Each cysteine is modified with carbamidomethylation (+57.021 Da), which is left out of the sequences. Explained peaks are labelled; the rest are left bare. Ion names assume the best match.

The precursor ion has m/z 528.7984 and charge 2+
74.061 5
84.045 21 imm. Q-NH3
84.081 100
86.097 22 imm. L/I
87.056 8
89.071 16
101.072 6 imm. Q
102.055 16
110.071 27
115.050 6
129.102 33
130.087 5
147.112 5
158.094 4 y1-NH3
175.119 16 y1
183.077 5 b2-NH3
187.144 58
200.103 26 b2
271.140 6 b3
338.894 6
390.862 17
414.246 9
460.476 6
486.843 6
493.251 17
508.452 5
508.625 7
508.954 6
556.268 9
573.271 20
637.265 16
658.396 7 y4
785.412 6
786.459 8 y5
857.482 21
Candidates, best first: {"AQAQLQK[GG]R": "confident"}
Modifications: a diglycine remnant of ubiquitin on K7; Mass error: -1.3 ppm; Protein: Coiled-coil domain-containing protein 50 (Ccdc50, Q810U5)

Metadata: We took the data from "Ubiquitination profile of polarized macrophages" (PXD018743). The biological material was derived from Mus musculus. Urea lysis, DTT reduction, iodoacetamide alkylation, trypsin digestion, C18 desalting, K-ε-GG antibody enrichment (PTMScan); nanoLC on 30 cm C18 column, Q Exactive Plus data-dependent top 10, positive mode. Sample details: material: macrophages; treatment: vehicle (PBS); extract: K-ε-GG ubiquitin remnant peptide enrichment. The proteins underwent trypsin digestion. Which fragmentation method? HCD.